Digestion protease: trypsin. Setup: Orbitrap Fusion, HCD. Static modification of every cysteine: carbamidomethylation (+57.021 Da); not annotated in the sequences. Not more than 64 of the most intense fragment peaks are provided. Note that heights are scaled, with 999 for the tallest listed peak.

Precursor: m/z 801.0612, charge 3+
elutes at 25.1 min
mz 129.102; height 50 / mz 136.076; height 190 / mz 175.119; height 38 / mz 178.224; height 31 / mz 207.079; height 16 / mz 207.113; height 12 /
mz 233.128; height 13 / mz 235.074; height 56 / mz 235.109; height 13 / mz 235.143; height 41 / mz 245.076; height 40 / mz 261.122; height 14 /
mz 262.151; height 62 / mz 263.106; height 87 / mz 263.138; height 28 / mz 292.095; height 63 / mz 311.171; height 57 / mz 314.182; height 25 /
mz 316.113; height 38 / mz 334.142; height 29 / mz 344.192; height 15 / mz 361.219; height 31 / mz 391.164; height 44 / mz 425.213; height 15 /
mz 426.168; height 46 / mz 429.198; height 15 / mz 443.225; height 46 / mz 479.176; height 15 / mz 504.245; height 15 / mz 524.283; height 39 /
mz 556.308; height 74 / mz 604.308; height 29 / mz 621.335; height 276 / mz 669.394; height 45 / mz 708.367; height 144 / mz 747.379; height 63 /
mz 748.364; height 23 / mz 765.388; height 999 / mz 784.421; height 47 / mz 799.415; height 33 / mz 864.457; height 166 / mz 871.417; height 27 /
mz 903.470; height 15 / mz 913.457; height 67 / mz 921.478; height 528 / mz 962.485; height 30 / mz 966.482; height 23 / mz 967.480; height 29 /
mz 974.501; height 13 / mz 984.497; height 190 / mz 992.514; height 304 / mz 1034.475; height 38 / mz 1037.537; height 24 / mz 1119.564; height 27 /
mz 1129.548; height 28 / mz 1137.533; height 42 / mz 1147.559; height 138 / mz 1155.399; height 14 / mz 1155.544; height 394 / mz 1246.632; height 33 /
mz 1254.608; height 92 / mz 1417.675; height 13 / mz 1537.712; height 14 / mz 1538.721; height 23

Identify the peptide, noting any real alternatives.
ANKEILDEAYVM(diox)AGVGSPYVSR (prob. 90%)

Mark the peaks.
136.076 = imm. Y, 175.119 = y1, 207.079 = internal M(diox)A-CO, 207.113 = internal AY-CO, 233.128 = internal PY-CO, 235.074 = internal M(diox)A, 235.109 = internal AY, 235.143 = internal YV-CO, 245.076 = internal DE, 261.122 = internal PY, 262.151 = y2, 263.106 = internal VM(diox), 263.138 = internal YV, 292.095 = internal M(diox)AG, 311.171 = y5^2, 314.182 = b3, 316.113 = internal DEA, 334.142 = internal VM(diox)A, 344.192 = y3-NH3, 361.219 = y3, 391.164 = internal VM(diox)AG, 425.213 = b4-H2O, 426.168 = internal YVM(diox), 429.198 = internal LDEA, 443.225 = b4, 479.176 = internal DEAY, 524.283 = y4, 556.308 = b5, 604.308 = y5-NH3, 621.335 = y5, 669.394 = b6, 708.367 = y6, 747.379 = y7-H2O, 748.364 = y7-NH3, 765.388 = y7, 784.421 = b7, 864.457 = y8, 903.470 = y9-H2O, 913.457 = b8, 921.478 = y9, 966.482 = b9-H2O, 967.480 = b9-NH3, 974.501 = y10-H2O, 984.497 = b9, 992.514 = y10, 1119.564 = a10, 1129.548 = b10-H2O, 1137.533 = y11-H2O, 1147.559 = b10, 1155.544 = y11, 1246.632 = b11, 1254.608 = y12, 1417.675 = y13, 1537.712 = b14, 1538.721 = b14 M+1

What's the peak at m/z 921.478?
The peak at m/z 921.478 belongs to y9, i.e. the last 9 residues (GVGSPYVSR), charge 1+.

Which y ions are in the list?
y1, y2, y3, y4, y5, y6, y7, y8, y9, y10, y11, y12 and y13.

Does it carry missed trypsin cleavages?
1 altogether: after K3.

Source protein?
Receptor tyrosine-protein kinase erbB-2 (ERBB2, P04626), residues 763 to 784.